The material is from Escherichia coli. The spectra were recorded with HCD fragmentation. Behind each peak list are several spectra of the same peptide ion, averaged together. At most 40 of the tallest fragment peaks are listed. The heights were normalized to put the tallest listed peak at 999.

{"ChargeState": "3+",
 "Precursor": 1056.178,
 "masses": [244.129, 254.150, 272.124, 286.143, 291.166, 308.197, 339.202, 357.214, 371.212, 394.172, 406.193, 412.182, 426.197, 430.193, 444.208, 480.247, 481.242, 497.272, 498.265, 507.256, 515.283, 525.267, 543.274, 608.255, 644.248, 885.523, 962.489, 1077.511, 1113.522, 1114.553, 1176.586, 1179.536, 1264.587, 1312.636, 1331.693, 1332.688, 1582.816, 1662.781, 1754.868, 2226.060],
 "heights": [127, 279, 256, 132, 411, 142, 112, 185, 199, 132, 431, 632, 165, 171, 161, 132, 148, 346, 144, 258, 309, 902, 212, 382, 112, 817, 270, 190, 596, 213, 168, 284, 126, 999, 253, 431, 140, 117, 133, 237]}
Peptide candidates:
  GTLN(deam)GVPAVMPGMWGDHLGVVDLQLSN(deam)DSGK 90%
Molecular formula: C137H216N36O46S2
From protein: 2',3'-cyclic-nucleotide 2'-phosphodiesterase/3'-nucleotidase (cpdB, P08331)
Location: 278-308
Organism: Escherichia coli
Residues whose order the peaks leave open: G1-G5, P7-M10, P11-W14, G15-D16, H17-L18, G19-V20, L23-L25, S26-N27, S29-K31
Assignments: [(291.166, "y3"), (406.193, "y4"), (608.255, "y6"), (962.489, "y9"), (1077.511, "y10"), (1176.586, "y11"), (1332.688, "y13"), (1582.816, "y15"), (1754.868, "y17"), (2226.060, "y21"), (1113.522, "y21++"), (1312.636, "y25++"), (444.208, "b5"), (543.274, "b6"), (254.150, "b3-H2O"), (426.197, "b5-H2O"), (525.267, "b6-H2O"), (515.283, "a6"), (272.124, "N(deam)GV internal"), (286.143, "LN(deam)G internal"), (644.248, "PGMWGD internal")]